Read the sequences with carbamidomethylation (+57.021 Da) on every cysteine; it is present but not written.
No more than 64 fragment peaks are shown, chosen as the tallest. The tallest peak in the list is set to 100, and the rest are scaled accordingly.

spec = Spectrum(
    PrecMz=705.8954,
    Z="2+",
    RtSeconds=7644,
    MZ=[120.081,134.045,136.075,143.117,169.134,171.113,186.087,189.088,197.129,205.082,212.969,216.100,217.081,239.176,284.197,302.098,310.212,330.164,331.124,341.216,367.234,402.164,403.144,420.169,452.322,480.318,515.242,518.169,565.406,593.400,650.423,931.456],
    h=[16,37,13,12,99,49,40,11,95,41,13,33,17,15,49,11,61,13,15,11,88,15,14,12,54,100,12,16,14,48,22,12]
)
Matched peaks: y_1 134.045, y_2 205.082, y_4 420.169, b_2 171.113, b_3 284.197, b_5 480.318, b_6 593.400, b_7 650.423, y_3-NH3 302.098, y_4-H2O 402.164, y_4-NH3 403.144, y_5-NH3 518.169, a_2 143.117, a_5 452.322, a_6 565.406, internal PV-CO 169.134, internal NA 186.087, internal DT-CO 189.088, internal PV 197.129, internal TN 216.100, internal DT 217.081, internal IPV 310.212, internal LDT 330.164, internal DTN 331.124, internal GIPV 367.234
Best match: LGIPVIGILDTNAD
How sure: 99%
Chemical formula: C63H107N15O21; Calculated mass: 1409.7766 Da; Precursor mass error: -0.2 ppm; Explained intensity: 91%; Bonds covered: 8 of 13; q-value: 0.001; Precursor neutral mass: 1409.776 Da; Termini: one end was not made by the enzyme

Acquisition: Sample origin: Microbacterium sp. Sample conditions: strain: HG3. The proteins had been digested by trypsin. Tandem mass spectra were obtained on Q Exactive HF.